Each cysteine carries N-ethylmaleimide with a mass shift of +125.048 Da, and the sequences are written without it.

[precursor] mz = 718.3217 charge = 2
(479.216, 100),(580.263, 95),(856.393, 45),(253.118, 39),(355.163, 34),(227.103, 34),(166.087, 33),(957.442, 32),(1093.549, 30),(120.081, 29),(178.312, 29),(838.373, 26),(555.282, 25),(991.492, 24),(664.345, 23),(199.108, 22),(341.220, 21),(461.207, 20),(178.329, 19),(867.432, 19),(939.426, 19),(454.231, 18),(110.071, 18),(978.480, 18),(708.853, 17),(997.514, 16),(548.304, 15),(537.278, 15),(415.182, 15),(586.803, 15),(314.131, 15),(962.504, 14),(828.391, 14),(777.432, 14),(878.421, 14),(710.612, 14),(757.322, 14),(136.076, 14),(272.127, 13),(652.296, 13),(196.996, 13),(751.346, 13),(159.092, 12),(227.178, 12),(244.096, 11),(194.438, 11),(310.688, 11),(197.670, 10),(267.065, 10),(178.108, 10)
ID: WSEPEQVTPESF (0.80)
Neutral mass: 1434.629 Da
Assignments: 120.081: immonium F; 159.092: immonium W; 166.087: y1; 199.108: int TP; 227.103: int EP; 253.118: y2; 355.163: int PEQ; 415.182: int TPES; 454.231: int PEQV; 461.207: y4-H2O; 479.216: y4; 555.282: int PEQVT; 580.263: y5; 757.322: b6; 828.391: a7; 838.373: b7-H2O; 856.393: b7; 939.426: b8-H2O; 957.442: b8

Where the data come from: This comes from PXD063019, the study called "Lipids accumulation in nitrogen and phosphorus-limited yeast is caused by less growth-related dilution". Organisms in this study: Yarrowia lipolytica and Rhodotorula toruloides. Protein digestion was performed with trypsin. Peptide fragmentation: HCD.